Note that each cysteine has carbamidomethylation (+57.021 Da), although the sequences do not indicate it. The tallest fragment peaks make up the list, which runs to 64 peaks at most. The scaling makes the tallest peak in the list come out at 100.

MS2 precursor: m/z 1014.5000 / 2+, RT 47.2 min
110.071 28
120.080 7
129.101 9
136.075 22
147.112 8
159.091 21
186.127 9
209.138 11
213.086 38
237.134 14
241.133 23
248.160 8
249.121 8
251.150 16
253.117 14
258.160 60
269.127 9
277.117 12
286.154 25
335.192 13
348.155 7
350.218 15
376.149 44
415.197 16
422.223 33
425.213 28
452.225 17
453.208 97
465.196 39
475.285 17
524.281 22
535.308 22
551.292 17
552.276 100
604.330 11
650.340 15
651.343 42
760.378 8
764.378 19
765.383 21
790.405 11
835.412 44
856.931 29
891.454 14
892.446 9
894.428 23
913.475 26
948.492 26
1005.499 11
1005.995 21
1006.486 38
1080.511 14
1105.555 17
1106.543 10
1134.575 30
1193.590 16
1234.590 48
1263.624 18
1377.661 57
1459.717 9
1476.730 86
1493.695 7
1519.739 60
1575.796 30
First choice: SN[Deamidated]IHVVNEWIANDISSTK, 0.99
Modified residues: deamidation on N2; Chemical formula: C88H138N24O31; Calculated monoisotopic mass: 2026.9960 Da; Error: -5.2 ppm; Bonds covered: 16 of 17; From protein: Nicotinamide/nicotinic acid mononucleotide adenylyltransferase 1 (NMNAT1, Q9HAN9); Position in protein: 208-225; Protein's organism: Homo sapiens; Precursor neutral mass: 2026.985 Da; Stretches of unproven order: S1-N2
Assignments:
ion	m/z
y1	147.112
y2	248.160
y3	335.192
y4	422.223
y5	535.308
y6	650.340
y7	764.378
y8	835.412
y9	948.492
y10	1134.575
y11	1263.624
y12	1377.661
y13	1476.730
y14	1575.796
y15^2	856.931
y16^2	913.475
b4	453.208
b5	552.276
b6	651.343
b7	765.383
b8	894.428
b9	1080.511
b10	1193.590
b13	1493.695
y1-H2O	129.101
a4	425.213
a5	524.281
precursor-H2O^2	1005.499
precursor-NH3^2	1005.995
internal HV-CO	209.138
internal HV	237.134
internal IH	251.150
internal IHV	350.218
imm(H)	110.071
imm(W)	159.091

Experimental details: Taxonomy: Homo sapiens. Protease used: trypsin. The fragmentation method was HCD.